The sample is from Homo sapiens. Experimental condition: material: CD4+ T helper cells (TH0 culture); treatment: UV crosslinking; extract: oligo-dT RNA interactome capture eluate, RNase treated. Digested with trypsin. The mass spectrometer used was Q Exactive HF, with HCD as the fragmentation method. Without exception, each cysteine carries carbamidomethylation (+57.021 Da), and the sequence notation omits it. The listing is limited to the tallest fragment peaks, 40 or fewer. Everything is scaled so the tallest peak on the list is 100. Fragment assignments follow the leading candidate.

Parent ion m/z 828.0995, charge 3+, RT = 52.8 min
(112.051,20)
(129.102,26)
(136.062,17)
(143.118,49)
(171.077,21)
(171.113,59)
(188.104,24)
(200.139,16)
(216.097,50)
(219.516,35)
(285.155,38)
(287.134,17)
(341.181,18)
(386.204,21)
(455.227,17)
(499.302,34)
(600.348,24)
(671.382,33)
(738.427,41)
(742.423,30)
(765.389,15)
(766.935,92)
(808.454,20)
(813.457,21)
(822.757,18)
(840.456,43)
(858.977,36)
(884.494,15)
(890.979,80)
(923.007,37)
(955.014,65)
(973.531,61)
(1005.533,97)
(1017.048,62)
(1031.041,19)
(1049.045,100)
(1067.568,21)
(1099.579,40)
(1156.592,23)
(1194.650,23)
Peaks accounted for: 143.118 -> a2, 171.113 -> b2, 188.104 -> internal NT-CO, 216.097 -> internal NT, 285.155 -> b3, 287.134 -> internal ANT, 341.181 -> internal AATP, 386.204 -> b4, 455.227 -> b5-H2O, 840.456 -> y18(2+), 890.979 -> y19(2+), 955.014 -> y20(2+), 1005.533 -> y21(2+), 1049.045 -> y22(2+), 1099.579 -> y23(2+), 1156.592 -> y24(2+)
ID: VANTSTQTMGPRPAAAAAAATPAVRT
Reliability: good, 90%
PTMs: none
Molecular formula: C103H176N34O35S
Theoretical neutral mass: 2481.2758 Da
Error: +0.3 ppm
Matched intensity: 50%
Bonds covered: 7 of 25
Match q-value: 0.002
From protein: Polyadenylate-binding protein 1 (PABPC1, P11940)
Location: 482-507
Protein's organism: Homo sapiens
Measured neutral mass: 2481.277 Da
Peptide ends: one end was not made by the enzyme
Residues the ladder does not order: V1-A2, M9-T26